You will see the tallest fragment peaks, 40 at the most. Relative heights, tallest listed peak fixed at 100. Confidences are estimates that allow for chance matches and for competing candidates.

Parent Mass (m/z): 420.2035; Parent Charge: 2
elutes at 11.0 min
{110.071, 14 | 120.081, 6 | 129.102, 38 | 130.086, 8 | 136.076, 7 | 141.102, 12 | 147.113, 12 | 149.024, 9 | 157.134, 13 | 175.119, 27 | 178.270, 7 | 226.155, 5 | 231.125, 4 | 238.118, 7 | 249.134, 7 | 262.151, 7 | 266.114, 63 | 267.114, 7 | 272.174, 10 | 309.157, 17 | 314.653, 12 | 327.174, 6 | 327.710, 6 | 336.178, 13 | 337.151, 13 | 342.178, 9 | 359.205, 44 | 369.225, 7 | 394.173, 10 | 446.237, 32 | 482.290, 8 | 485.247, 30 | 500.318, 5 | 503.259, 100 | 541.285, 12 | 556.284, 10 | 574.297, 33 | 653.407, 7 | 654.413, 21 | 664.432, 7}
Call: (-17.03)-QGPAGSPSR
Confidence: 0.99
Calculated mass: 838.3933 Da; Share of listed intensity explained: 63%; Bond coverage: 7 of 8; Protein match: Telomere length regulation protein TEL2 homolog (TELO2, Q9Y4R8); Residues: 683-691; Order not shown by the fragments: Q1-G2
Ions assigned: 175.119 is y1 | 238.118 is a3 | 262.151 is y2 | 266.114 is b3 | 309.157 is a4 | 327.174 is y7-H2O^2 | 336.178 is y7^2 | 337.151 is b4 | 342.178 is y3-NH3 | 359.205 is y3 | 394.173 is b5 | 446.237 is y4 | 485.247 is y5-H2O | 503.259 is y5 | 556.284 is y6-H2O | 574.297 is y6

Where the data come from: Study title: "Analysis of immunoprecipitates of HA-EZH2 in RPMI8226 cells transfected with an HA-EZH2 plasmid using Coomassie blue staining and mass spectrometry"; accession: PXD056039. Organism of origin: Homo sapiens. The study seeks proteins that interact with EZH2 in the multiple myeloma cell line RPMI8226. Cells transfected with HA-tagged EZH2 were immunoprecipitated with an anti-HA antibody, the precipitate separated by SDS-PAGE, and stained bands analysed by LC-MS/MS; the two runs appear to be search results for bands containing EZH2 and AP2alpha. Recorded for this sample: strain: RPMI8226; material: myeloma cell line immunoprecipitate; genotype: transfected with HA-EZH2 plasmid; treatment: anti-HA immunoprecipitation (bait HA-EZH2); extract: anti-HA immunoprecipitate, SDS-PAGE gel band, trypsin digest. The digestion used trypsin. Instrument: LTQ Orbitrap, HCD.